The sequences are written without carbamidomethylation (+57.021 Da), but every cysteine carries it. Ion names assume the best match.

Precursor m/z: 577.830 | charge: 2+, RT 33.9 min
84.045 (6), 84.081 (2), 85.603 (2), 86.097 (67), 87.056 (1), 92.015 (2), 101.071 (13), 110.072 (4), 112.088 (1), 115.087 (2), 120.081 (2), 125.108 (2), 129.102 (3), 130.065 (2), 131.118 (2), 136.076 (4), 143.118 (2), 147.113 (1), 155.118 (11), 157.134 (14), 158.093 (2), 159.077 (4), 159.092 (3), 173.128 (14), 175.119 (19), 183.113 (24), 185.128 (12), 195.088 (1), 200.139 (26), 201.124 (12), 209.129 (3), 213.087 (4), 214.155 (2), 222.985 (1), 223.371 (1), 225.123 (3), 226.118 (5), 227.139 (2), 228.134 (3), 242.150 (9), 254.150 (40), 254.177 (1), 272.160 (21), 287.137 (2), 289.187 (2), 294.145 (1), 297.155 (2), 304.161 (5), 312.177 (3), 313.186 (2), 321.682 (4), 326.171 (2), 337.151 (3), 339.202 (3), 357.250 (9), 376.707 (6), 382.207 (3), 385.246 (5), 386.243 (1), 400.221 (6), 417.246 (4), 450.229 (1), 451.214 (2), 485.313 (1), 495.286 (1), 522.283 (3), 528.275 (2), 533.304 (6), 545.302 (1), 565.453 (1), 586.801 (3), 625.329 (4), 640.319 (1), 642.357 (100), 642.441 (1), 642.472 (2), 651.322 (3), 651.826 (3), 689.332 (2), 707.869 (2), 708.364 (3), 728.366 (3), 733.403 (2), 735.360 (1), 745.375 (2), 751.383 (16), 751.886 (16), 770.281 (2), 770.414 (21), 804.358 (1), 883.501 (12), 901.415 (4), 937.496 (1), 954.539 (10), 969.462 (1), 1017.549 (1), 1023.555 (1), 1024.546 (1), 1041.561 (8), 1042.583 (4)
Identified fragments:
175.119	y1+
304.161	y2+
417.246	y3+
545.302	y4+
642.357	y5+
321.682	y5++
770.414	y6+
883.501	y7+
954.539	y8+
1041.561	y9+
201.124	b2+
272.160	b3+
385.246	b4+
158.093	y1-NH3+
287.137	y2-NH3+
400.221	y3-NH3+
528.275	y4-NH3+
625.329	y5-NH3+
376.707	y6-H2O++
1023.555	y9-H2O+
1024.546	y9-NH3+
183.113	b2-H2O+
254.150	b3-H2O+
173.128	a2+
357.250	a4+
157.134	internal-AL-CO
159.077	internal-SA
185.128	internal-AL
214.155	internal-LQ-CO
226.118	internal-QP
242.150	internal-LQ
313.186	internal-ALQ
339.202	internal-LQP
84.045	Imm-E-H2O
86.097	Imm-L/I
101.071	Imm-Q
112.088	Imm-R-NH3
Hits:
#1 LSALQPQIER (0.99)
Mods: none
Calculated monoisotopic mass: 1153.6455 Da
Intensity explained: 70%
Precursor neutral mass: 1153.645 Da

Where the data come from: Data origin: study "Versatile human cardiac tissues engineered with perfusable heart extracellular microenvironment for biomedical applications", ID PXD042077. Source organism: Sus scrofa domesticus. Experimental condition: material: decellularized heart extracellular matrix hydrogel. Proteolytic enzyme: trypsin. Instrument used: Q Exactive HF. Fragmentation used: HCD.